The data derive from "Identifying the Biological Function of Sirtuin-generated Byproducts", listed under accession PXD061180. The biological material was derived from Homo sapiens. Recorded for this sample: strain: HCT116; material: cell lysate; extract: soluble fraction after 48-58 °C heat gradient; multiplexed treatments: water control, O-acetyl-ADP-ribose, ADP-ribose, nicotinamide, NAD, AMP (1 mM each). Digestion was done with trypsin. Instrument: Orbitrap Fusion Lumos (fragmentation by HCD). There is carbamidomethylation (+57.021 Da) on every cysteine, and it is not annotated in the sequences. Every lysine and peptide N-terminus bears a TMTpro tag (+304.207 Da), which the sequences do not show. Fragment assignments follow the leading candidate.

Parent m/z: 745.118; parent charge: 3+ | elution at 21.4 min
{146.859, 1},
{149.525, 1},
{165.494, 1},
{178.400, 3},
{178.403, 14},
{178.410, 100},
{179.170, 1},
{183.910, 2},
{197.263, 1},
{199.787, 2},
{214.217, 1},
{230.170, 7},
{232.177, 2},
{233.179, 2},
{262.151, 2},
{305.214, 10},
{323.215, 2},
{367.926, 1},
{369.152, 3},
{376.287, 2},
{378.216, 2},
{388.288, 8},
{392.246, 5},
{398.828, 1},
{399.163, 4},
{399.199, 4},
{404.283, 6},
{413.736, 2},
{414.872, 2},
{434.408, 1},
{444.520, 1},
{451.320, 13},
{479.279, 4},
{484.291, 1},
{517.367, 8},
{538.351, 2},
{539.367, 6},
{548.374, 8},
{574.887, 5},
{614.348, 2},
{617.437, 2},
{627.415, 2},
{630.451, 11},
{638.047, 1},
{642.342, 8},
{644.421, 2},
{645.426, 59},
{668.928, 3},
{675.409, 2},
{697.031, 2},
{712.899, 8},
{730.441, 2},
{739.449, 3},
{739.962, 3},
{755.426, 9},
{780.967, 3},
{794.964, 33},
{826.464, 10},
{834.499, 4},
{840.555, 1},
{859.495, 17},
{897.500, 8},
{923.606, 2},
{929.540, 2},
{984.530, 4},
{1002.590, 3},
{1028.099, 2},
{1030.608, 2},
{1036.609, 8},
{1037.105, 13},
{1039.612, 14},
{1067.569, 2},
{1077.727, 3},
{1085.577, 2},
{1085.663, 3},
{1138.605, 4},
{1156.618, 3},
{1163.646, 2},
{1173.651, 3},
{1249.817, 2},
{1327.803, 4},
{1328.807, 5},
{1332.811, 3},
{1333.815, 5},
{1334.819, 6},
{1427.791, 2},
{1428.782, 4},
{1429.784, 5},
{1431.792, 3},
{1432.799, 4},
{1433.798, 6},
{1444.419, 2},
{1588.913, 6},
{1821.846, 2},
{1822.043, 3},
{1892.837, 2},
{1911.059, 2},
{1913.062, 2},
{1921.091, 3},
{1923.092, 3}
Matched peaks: 451.32 = y1 | 548.37 = y2 | 645.43 = y3 | 323.22 = y3 2+ | 1077.73 = y4 | 539.37 = y4 2+ | 574.89 = y5 2+ | 1249.82 = y6 | 668.93 = y7 2+ | 739.96 = y9 2+ | 392.25 = b1 | 479.28 = b2 | 642.34 = b3 | 755.43 = b4 | 826.46 = b5 | 897.50 = b6 | 984.53 = b7 | 1085.58 = b8 | 1156.62 = b9 | 1588.91 = b10 | 794.96 = b10 2+ | 627.42 = y3-H2O | 1067.57 = b8-H2O | 1138.61 = b9-H2O | 614.35 = a3 | 739.45 = p-NH3 3+ | 305.21 = tag ion
Ranking:
#1 SSYIAASTAKPPK, 99%
Molecular formula: C83[13C]21H172N18[15N]6O28
Calculated monoisotopic mass: 2232.3300 Da
Matched intensity: 37%
Order taken from the database: none